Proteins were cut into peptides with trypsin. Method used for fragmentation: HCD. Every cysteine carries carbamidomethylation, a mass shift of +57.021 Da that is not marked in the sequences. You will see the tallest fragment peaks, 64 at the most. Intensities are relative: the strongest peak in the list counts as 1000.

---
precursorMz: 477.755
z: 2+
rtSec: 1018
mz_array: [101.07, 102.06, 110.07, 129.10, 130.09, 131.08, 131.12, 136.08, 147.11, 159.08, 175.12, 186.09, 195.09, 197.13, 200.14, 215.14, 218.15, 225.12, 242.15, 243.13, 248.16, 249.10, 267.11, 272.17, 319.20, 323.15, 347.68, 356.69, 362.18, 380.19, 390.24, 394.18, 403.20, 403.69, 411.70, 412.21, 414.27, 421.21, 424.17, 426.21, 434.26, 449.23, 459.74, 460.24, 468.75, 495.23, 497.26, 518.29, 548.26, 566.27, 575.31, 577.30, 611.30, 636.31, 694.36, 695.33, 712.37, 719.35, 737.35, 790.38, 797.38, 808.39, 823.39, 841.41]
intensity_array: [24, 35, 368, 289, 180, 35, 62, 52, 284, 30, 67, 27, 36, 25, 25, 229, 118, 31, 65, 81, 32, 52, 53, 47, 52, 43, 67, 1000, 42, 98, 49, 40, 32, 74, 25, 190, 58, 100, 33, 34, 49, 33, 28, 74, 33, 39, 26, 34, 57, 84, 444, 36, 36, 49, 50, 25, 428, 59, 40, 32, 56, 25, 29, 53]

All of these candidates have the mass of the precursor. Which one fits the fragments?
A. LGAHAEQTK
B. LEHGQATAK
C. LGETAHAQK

Candidate B, LEHGQATAK.

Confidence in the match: 0.99
Fragment assignments: y1 (147.11), y2 (218.15), y3 (319.20), y4 (390.24), y5 (518.29), y6 (575.31), y7 (712.37), y7++ (356.69), y8 (841.41), y8++ (421.21), b2 (243.13), b3 (380.19), b6 (636.31), b7 (737.35), b8 (808.39), y1-H2O (129.10), y1-NH3 (130.09), y2-H2O (200.14), y7-H2O (694.36), y7-H2O++ (347.68), y8-H2O++ (412.21), b2-H2O (225.12), b3-H2O (362.18), b7-H2O (719.35), b8-H2O (790.38), a2 (215.14), prec-H2O++ (468.75), int(GQ) (186.09), int(HG) (195.09), int(EH-H2O) (249.10), int(EH) (267.11), int(HGQ) (323.15), int(HGQA) (394.18), imm. Q (101.07), imm. E (102.06), imm. H (110.07)